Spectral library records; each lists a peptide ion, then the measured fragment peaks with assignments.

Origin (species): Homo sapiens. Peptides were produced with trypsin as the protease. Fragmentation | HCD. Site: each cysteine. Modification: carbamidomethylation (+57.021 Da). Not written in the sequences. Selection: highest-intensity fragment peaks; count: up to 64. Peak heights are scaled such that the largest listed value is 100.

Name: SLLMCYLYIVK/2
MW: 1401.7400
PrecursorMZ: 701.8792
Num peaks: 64
102.055 17
104.053 7 imm(M)
110.072 14
120.081 17
129.102 22 y1-H2O
130.086 11 y1-NH3
133.043 8 imm(C(cam))
136.076 10 imm(Y)
147.113 28 y1
159.091 11
169.133 27
173.128 100 a2
185.165 14 internal-IV-CO
197.129 11
199.181 4
201.123 95 b2
213.159 8 internal-IV
215.140 4
217.082 6
217.137 19 internal-LM-CO
229.100 23
245.132 7 internal-LM
246.180 16 y2
249.160 5 internal-YL-CO
257.095 11
263.138 11
269.186 9
277.155 9 internal-YL
279.134 17
292.079 8 internal-MC
296.107 6 internal-CY-CO
314.207 42 b3
324.101 8 internal-CY
346.137 4
359.264 13 y3
386.138 20
405.164 4 internal-LMC
437.185 13 internal-CYL
440.217 5 internal-YLY
455.141 8 internal-MCY
522.330 19 y4
553.303 5 internal-YLYI
568.228 5 internal-LMCY
600.245 10 internal-CYLY
619.823 4
635.416 12 y5
685.339 4
713.329 7
727.360 8
727.861 17
728.363 20
731.285 7
798.476 16 y6
800.891 4
801.392 14
801.900 15
844.366 6
858.434 8
922.462 4
958.508 39 y7
1089.544 31 y8
1125.555 5
1202.621 13 y9
1203.641 11
How sure: 99%

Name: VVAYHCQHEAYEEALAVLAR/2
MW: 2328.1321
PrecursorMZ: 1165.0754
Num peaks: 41
175.119 29 y1
270.181 15 b3
358.735 12
359.238 21 y3
437.950 15
455.293 15
501.472 15
529.344 19 y5
542.310 29 a5
564.233 15
570.302 15 b5
571.301 20
713.468 43 y7
719.493 18
730.330 51 b6
736.372 18 y13++
858.388 56 b7
948.955 73 y16++
949.955 84
968.476 18
971.542 17 y9
1030.488 68 y17++
1066.010 29 y18++
1066.511 100
1112.492 17
1120.090 21
1124.490 30 b9
1134.615 60 y10
1157.063 31
1157.546 39
1205.654 97 y11
1334.683 82 y12
1381.063 21
1381.602 58
1471.757 66 y13
1472.757 76 y13 isotope
1600.809 59
1626.611 21
1759.836 29 y15
1760.837 50 y15 isotope
1896.914 26 y16
How sure: 99%

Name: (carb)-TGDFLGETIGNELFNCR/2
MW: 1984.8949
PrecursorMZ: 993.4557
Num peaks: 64
145.060 9 b1
175.119 8 y1
213.087 3
233.165 3
242.113 6
274.102 22
317.109 62 b3
320.124 8 internal-GDF
335.149 23 y2
341.181 3
383.193 6
398.239 3
409.210 3
421.173 11
432.167 7 y3-NH3
436.183 18 a4
441.720 5
449.191 34 y3
456.169 5
464.177 77 b4
474.183 5
516.245 6
534.255 3
569.259 8
573.265 6
577.262 30 b5
591.281 3
596.261 35 y4
612.303 5
634.281 15 b6
684.297 3
702.308 6
709.344 29 y5
720.322 5
779.372 5
786.386 3
803.361 7
838.386 12 y6
846.361 11 b8-H2O
864.399 3
878.441 6
882.438 15
883.430 9
952.427 21 y7
959.461 5
961.509 8
1009.450 100 y8
1045.550 3
1047.547 3
1122.533 30 y9
1135.582 7
1206.570 6
1222.693 3
1223.580 46 y10
1278.570 5
1335.605 6 y11-NH3
1352.631 10 y11
1353.634 13 y11 isotope
1359.739 3
1391.657 9
1392.638 14
1409.648 56 y12
1522.741 9 y13
1524.727 7
How sure: 99%

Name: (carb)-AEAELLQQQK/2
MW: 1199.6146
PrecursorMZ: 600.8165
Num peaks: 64
84.045 20 imm(E-H2O)
84.081 32 imm(K-NH3)
86.097 89 imm(L/I)
87.056 27 a1
101.071 16 imm(Q)
102.056 33 imm(E)
110.072 12
115.051 85 b1
120.081 19
127.087 6
129.102 40 y1-H2O
130.087 23 y1-NH3
136.076 16
147.113 37 y1
155.082 18
173.092 26 internal-EA-CO
173.128 7
175.119 15
183.076 8 internal-EA-H2O
185.165 9
197.129 7
199.181 9 internal-LL-CO
201.087 66 internal-EA
201.120 9
215.139 10 internal-EL-CO
216.098 8 a2
227.176 6 internal-LL
239.114 8
240.098 8
242.150 11 internal-LQ
243.134 8 internal-EL
244.093 100 b2
244.165 13
257.124 14 internal-QQ
257.160 8 y2-H2O
258.145 17 y2-NH3
272.125 7
275.171 14 y2
312.119 9 internal-EAE-H2O
314.172 12 internal-AEL
315.130 66 b3
330.129 14 internal-EAE
341.219 8
355.234 8 internal-LLQ
374.241 7
385.223 20
386.205 26 y3-NH3
401.167 8
403.231 16 y3
444.172 55 b4
496.254 7
497.237 8
513.279 19 y4-H2O
514.263 34 y4-NH3
531.289 33 y4
557.255 13 b5
627.344 9 y5-NH3
644.373 56 y5
740.434 7 y6-NH3
757.458 43 y6
868.493 7 y7-H2O
869.474 6 y7-NH3
886.499 24 y7
957.537 23 y8
How sure: 99%